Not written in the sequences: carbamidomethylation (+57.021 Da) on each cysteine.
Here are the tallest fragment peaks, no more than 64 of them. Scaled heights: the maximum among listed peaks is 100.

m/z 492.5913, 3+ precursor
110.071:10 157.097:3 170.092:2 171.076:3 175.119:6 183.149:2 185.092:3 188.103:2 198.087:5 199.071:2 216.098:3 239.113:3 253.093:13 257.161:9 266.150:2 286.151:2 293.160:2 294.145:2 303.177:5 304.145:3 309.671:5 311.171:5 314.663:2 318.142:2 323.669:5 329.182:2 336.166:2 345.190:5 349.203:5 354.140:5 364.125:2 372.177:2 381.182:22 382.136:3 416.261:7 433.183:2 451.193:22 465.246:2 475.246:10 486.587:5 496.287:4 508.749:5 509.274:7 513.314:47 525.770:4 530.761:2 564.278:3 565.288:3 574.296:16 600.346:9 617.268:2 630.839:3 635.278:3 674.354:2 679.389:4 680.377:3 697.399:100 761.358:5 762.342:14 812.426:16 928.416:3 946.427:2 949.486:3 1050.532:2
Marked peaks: 175.119 is y1, 303.177 is y2, 416.261 is y3, 513.314 is y4, 257.161 is y4^2, 600.346 is y5, 697.399 is y6, 349.203 is y6^2, 812.426 is y7, 949.486 is y8, 475.246 is y8^2, 1050.532 is y9, 525.770 is y9^2, 574.296 is y10^2, 630.839 is y11^2, 674.354 is y12^2, 216.098 is b2, 329.182 is b3, 530.761 is b10^2, 286.151 is y2-NH3, 496.287 is y4-NH3, 679.389 is y6-H2O, 680.377 is y6-NH3, 565.288 is y10-H2O^2, 198.087 is b2-H2O, 199.071 is b2-NH3, 311.171 is b3-H2O, 509.274 is b5-H2O, 323.669 is b6-H2O^2, 761.358 is b7-H2O, 762.342 is b7-NH3, 381.182 is b7-H2O^2, 946.427 is b9-NH3, 188.103 is a2, 486.587 is precursor-H2O^3, 157.097 is internal PS-CO, 185.092 is internal PS, 239.113 is internal TH, 253.093 is internal HD, 336.166 is internal PTH, 354.140 is internal THD, 451.193 is internal PTHD, 635.278 is internal PTHDPS, 110.071 is imm H
Best candidate: QSLPTHDPSPLQR
Probability correct: 0.99
PTMs: none
Theoretical neutral mass: 1474.7528 Da
Protein match: Receptor tyrosine-protein kinase erbB-2 (ERBB2, P04626)
Organism: Homo sapiens
Observed mass: 1474.752 Da
Residues the ladder does not order: none

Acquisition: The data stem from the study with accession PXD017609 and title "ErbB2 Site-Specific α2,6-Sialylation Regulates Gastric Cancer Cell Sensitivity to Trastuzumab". Sample source (organism): Homo sapiens. Sample conditions: material: ErbB2 immunoprecipitate, gel band. Proteins were proteolysed with trypsin. Data were collected with HCD fragmentation on Orbitrap Fusion.